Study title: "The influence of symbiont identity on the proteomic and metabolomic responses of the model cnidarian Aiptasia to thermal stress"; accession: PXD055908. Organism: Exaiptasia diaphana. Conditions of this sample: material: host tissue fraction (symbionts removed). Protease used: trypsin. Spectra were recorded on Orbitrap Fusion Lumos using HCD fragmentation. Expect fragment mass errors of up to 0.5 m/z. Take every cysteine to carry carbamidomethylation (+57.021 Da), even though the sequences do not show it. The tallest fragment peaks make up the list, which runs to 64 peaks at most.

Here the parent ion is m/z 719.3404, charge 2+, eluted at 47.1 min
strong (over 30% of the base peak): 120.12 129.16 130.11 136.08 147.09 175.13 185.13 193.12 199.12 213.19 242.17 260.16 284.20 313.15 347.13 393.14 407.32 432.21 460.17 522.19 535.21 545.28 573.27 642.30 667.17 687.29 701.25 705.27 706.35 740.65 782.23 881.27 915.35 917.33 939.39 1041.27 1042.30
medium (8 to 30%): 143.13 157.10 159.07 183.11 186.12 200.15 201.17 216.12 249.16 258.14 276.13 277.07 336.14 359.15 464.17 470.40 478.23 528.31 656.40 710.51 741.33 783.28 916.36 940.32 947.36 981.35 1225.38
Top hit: VIAICVDGSECSK 0.99
Modifications: only the fixed ones
Formula: C58H100N16O22S2
Monoisotopic mass: 1436.6640 Da
Mass error: +1.6 ppm
Intensity explained: 28%
Cleavages seen: 8 of 12
Labelled peaks:
* 147.09 = y1
* 667.17 = y6
* 782.23 = y7
* 881.27 = y8
* 1041.27 = y9
* 1225.38 = y11
* 213.19 = b2
* 284.20 = b3
* 656.40 = b6
* 915.35 = b9
* 216.12 = y2-18
* 185.13 = a2
* 710.51 = parent-18^2
* 783.28 = y7 iso1
* 916.36 = b9 iso1
* 1042.30 = y9 iso1